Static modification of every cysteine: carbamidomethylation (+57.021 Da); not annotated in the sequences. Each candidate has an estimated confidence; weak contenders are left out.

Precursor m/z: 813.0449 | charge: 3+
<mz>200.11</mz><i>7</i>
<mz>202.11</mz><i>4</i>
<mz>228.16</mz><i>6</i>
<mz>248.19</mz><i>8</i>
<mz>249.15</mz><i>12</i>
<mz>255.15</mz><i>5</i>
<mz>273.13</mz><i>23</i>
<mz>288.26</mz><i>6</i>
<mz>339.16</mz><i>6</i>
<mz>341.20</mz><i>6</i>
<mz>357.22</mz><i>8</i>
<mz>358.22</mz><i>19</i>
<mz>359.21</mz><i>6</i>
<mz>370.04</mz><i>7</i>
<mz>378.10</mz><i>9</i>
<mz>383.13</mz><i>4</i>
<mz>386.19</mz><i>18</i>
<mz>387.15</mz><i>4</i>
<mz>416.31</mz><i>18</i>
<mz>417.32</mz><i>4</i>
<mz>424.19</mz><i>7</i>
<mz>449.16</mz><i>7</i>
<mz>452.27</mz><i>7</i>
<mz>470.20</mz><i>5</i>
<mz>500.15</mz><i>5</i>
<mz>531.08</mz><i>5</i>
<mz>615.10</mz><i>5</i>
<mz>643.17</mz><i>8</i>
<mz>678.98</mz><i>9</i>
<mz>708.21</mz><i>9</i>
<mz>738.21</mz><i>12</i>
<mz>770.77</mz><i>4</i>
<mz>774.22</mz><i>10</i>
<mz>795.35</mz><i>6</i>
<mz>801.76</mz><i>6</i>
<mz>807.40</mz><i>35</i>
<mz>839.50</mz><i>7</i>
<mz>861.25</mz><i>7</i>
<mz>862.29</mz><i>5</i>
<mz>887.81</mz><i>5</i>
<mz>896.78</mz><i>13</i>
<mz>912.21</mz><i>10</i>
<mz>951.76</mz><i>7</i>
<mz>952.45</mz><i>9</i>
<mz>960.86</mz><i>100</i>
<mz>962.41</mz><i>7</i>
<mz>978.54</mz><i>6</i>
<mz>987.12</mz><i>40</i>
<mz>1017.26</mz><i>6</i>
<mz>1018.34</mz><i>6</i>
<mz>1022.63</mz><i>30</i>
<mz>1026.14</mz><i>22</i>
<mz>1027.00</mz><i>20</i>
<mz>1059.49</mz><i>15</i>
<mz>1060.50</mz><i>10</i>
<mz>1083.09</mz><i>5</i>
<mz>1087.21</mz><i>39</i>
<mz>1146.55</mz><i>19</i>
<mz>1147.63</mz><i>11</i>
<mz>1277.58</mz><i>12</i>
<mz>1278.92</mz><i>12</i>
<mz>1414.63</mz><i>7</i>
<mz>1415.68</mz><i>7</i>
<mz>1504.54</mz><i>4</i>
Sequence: ASNIMPSSSFHMSPTSNEDLRK selected as M+1 - possible, 55%
Peak labels:
<mz>200.11</mz><i>7</i> [?]
<mz>202.11</mz><i>4</i> [?]
<mz>228.16</mz><i>6</i> [?]
<mz>248.19</mz><i>8</i> [?]
<mz>249.15</mz><i>12</i> [?]
<mz>255.15</mz><i>5</i> [b3-H2O]
<mz>273.13</mz><i>23</i> [b3]
<mz>288.26</mz><i>6</i> [?]
<mz>339.16</mz><i>6</i> [?]
<mz>341.20</mz><i>6</i> [?]
<mz>357.22</mz><i>8</i> [?]
<mz>358.22</mz><i>19</i> [a4]
<mz>359.21</mz><i>6</i> [?]
<mz>370.04</mz><i>7</i> [?]
<mz>378.10</mz><i>9</i> [?]
<mz>383.13</mz><i>4</i> [?]
<mz>386.19</mz><i>18</i> [b4]
<mz>387.15</mz><i>4</i> [b4 iso1]
<mz>416.31</mz><i>18</i> [y3]
<mz>417.32</mz><i>4</i> [y3 iso1]
<mz>424.19</mz><i>7</i> [?]
<mz>449.16</mz><i>7</i> [?]
<mz>452.27</mz><i>7</i> [?]
<mz>470.20</mz><i>5</i> [?]
<mz>500.15</mz><i>5</i> [b5-NH3]
<mz>531.08</mz><i>5</i> [?]
<mz>615.10</mz><i>5</i> [?]
<mz>643.17</mz><i>8</i> [?]
<mz>678.98</mz><i>9</i> [?]
<mz>708.21</mz><i>9</i> [y12(2+)]
<mz>738.21</mz><i>12</i> [b14(2+)]
<mz>770.77</mz><i>4</i> [?]
<mz>774.22</mz><i>10</i> [y6]
<mz>795.35</mz><i>6</i> [?]
<mz>801.76</mz><i>6</i> [?]
<mz>807.40</mz><i>35</i> [?]
<mz>839.50</mz><i>7</i> [?]
<mz>861.25</mz><i>7</i> [?]
<mz>862.29</mz><i>5</i> [?]
<mz>887.81</mz><i>5</i> [?]
<mz>896.78</mz><i>13</i> [?]
<mz>912.21</mz><i>10</i> [y16(2+)]
<mz>951.76</mz><i>7</i> [?]
<mz>952.45</mz><i>9</i> [?]
<mz>960.86</mz><i>100</i> [y17(2+)]
<mz>962.41</mz><i>7</i> [y8]
<mz>978.54</mz><i>6</i> [?]
<mz>987.12</mz><i>40</i> [?]
<mz>1017.26</mz><i>6</i> [?]
<mz>1018.34</mz><i>6</i> [?]
<mz>1022.63</mz><i>30</i> [b10]
<mz>1026.14</mz><i>22</i> [y18(2+)]
<mz>1027.00</mz><i>20</i> [?]
<mz>1059.49</mz><i>15</i> [y9]
<mz>1060.50</mz><i>10</i> [y9 iso1]
<mz>1083.09</mz><i>5</i> [?]
<mz>1087.21</mz><i>39</i> [?]
<mz>1146.55</mz><i>19</i> [y10]
<mz>1147.63</mz><i>11</i> [y10 iso1]
<mz>1277.58</mz><i>12</i> [y11]
<mz>1278.92</mz><i>12</i> [?]
<mz>1414.63</mz><i>7</i> [y12]
<mz>1415.68</mz><i>7</i> [y12 iso1]
<mz>1504.54</mz><i>4</i> [?]

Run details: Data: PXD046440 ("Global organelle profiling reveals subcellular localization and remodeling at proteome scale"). Organisms in this study: Homo sapiens and Human coronavirus OC43. Experimental condition: strain: HEK293; material: cells. Digestion: trypsin. Tandem mass spectra were obtained on Orbitrap Fusion Lumos by means of HCD fragmentation. Low-resolution MS/MS; allow 0.5 m/z on fragment masses.